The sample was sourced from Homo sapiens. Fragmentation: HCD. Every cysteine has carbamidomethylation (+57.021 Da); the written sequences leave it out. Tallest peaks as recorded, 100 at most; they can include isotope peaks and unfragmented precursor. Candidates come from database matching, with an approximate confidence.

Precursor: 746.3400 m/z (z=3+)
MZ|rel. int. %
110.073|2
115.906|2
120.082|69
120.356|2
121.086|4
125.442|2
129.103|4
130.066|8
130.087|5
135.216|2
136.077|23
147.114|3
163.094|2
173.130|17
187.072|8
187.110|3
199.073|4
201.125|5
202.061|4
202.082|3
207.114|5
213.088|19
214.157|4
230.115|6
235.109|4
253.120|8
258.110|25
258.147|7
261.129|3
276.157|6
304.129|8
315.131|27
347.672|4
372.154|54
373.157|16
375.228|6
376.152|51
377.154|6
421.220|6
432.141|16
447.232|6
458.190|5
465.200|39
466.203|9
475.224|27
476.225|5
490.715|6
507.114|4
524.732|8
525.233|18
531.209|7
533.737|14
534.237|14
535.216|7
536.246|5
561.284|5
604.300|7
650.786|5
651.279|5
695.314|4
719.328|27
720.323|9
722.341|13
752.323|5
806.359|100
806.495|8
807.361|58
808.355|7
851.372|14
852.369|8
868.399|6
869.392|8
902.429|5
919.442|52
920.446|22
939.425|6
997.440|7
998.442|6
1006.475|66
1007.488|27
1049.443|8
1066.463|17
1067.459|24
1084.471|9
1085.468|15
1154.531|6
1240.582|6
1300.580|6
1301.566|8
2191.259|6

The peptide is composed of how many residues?
Residues: 19.

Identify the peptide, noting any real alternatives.
QISHSWEESFSLSDNDVEK
Probability: 90%
Close rivals: none close

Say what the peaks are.
imm(H) 110.07
imm(F) 120.08
imm(F) isotope 121.09
y1-H2O 129.10
y2-NH3 2+ 130.07
y1-NH3 130.09
y1 147.11
internal IS-CO 173.13
internal IS 201.13
internal SF-CO 207.11
a2 214.16
internal SF 235.11
y2-H2O 258.15
y2 276.16
y3 375.23
internal SDND 432.14
internal NDVE 458.19
b8-NH3 2+ 490.72
b9-H2O 2+ 533.74
b9-H2O 2+ isotope 534.24
b5-NH3 536.25
y5 604.30
b11-H2O 2+ 650.79
b11-NH3 2+ 651.28
y6 719.33
b6-NH3 722.34
y7 806.36
y7 isotope 807.36
b7-NH3 851.37
b7-NH3 isotope 852.37
b7 868.40
y8-NH3 902.43
y8 919.44
y8 isotope 920.45
b8 997.44
b8 isotope 998.44
y9 1006.48
y9 isotope 1007.49
b9-H2O 1066.46
b9-NH3 1067.46
b9 1084.47
y11 1240.58
b11-H2O 1300.58
b11-NH3 1301.57

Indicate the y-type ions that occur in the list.
y1, y2, y3, y5, y6, y7, y8, y9 and y11.

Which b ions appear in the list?
b7, b8 and b9.